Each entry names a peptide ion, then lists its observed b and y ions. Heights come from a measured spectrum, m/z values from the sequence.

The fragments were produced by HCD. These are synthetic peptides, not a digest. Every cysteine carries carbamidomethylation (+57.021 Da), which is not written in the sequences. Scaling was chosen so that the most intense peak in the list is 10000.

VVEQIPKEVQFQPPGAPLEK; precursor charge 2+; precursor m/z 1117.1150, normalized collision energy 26
276.155[370] <y2>,
456.245[2639] <b4>,
486.292[3230] <y4>,
569.329[3049] <b5>,
711.404[1227] <y7>,
808.456[10000] <y8>,
832.954[4241] <y15^2+>,
889.496[544] <y16^2+>,
923.520[511] <b8>,
936.515[349] <y9>,
953.525[562] <y17^2+>,
1018.047[1293] <y18^2+>,
1022.588[558] <b9>,
1083.583[891] <y10>,
1211.642[413] <y11>,
1297.715[412] <b11>,
1310.710[421] <y12>,
1425.774[4592] <b12>,
1664.901[2803] <y15>

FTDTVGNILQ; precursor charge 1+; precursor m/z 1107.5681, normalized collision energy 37
147.076[4980] <y1>,
249.123[10000] <b2>,
260.160[5903] <y2>,
364.150[4932] <b3>,
465.198[7729] <b4>,
564.266[1067] <b5>,
621.288[1594] <b6>,
735.331[1250] <b7>,
848.415[635] <b8>

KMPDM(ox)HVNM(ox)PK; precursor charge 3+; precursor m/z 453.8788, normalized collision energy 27
147.113[236] <y1>,
244.166[671] <y2>,
260.143[629] <b2>,
371.189[320] <y6^2+>,
378.662[460] <b6^2+>,
391.201[219] <y3>,
444.707[2517] <y7^2+>,
472.222[947] <b4>,
485.218[218] <b8^2+>,
502.220[482] <y8^2+>,
505.244[1368] <y4>,
550.747[10000] <y9^2+>,
558.735[131] <b9^2+>,
604.312[994] <y5>,
607.262[208] <b10^2+>,
616.267[3057] <y10^2+>,
619.258[103] <b5>,
741.371[461] <y6>,
756.317[228] <b6>,
888.407[111] <y7>,
1003.434[119] <y8>

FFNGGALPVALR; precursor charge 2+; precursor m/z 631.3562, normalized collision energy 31
175.119[3779] <y1>,
288.203[1093] <y2>,
295.144[3279] <b2>,
359.240[595] <y3>,
409.187[849] <b3>,
555.361[10000] <y5>,
668.445[2915] <y6>,
739.482[1400] <y7>,
796.504[2756] <y8>,
853.525[5117] <y9>,
967.568[8828] <y10>

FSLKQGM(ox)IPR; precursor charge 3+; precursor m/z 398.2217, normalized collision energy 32
136.589[228] <y2^2+>,
175.119[3091] <y1>,
235.108[2007] <b2>,
272.172[7642] <y2>,
331.187[119] <b6^2+>,
359.189[178] <y6^2+>,
385.256[2296] <y3>,
423.237[7676] <y7^2+>,
479.779[1293] <y8^2+>,
523.295[2537] <y9^2+>,
532.291[643] <y4>,
589.313[7451] <y5>,
717.371[10000] <y6>,
845.466[2277] <y7>

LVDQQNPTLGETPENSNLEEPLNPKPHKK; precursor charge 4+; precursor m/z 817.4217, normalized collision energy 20
213.160[1052] <b2>,
328.187[253] <b3>,
367.737[83] <y6^2+>,
456.245[323] <b4>,
509.319[184] <y4>,
529.827[294] <y9^2+>,
584.304[848] <b5>,
594.348[169] <y10^2+>,
657.681[5503] <y17^3+>,
658.870[472] <y11^2+>,
691.364[1777] <y18^3+>,
698.347[2209] <b6>,
715.412[314] <y12^2+>,
734.467[209] <y6>,
753.385[414] <y20^3+>,
772.433[447] <y13^2+>,
791.080[376] <y21^3+>,
795.400[114] <b7>,
815.949[573] <y14^2+>,
848.510[95] <y7>,
857.113[1379] <y23^3+>,
872.971[762] <y15^2+>,
895.128[165] <y24^3+>,
896.447[1008] <b8>,
937.492[447] <y16^2+>,
986.018[10000] <y17^2+>,
1009.531[1132] <b9>,
1018.842[359] <y27^3+>,
1036.542[1798] <y18^2+>,
1058.647[195] <y9>,
1066.553[391] <b10>,
1101.063[555] <y19^2+>,
1129.574[3025] <y20^2+>,
1186.116[740] <y21^2+>,
1195.595[679] <b11>,
1236.640[69] <y22^2+>,
1285.167[131] <y23^2+>,
1296.643[683] <b12>